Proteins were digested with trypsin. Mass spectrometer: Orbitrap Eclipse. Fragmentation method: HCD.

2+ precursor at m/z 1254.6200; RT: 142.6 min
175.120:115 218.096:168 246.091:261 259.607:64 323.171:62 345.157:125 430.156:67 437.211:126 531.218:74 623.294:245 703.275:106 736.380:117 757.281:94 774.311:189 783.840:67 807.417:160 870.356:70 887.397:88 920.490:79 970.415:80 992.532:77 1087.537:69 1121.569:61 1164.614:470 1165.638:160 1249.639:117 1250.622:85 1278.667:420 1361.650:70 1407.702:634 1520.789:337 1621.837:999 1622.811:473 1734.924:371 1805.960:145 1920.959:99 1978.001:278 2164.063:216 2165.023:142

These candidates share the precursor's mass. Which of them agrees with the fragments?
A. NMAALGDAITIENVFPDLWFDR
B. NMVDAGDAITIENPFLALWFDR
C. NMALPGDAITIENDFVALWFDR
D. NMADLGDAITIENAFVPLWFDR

B - NMVDAGDAITIENPFLALWFDR.

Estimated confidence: fairly confident, 90%
What each peak is:
- 175.120: y1
- 218.096: a2
- 246.091: b2
- 345.157: b3
- 437.211: y3
- 531.218: b5
- 623.294: y4
- 703.275: b7
- 736.380: y5
- 757.281: b8-NH3
- 774.311: b8
- 807.417: y6
- 870.356: b9-NH3
- 887.397: b9
- 920.490: y7
- 970.415: b10-H2O
- 1164.614: y9
- 1278.667: y10
- 1407.702: y11
- 1520.789: y12
- 1621.837: y13
- 1734.924: y14
- 1805.960: y15
- 1920.959: y16
- 1978.001: y17
- 2164.063: y19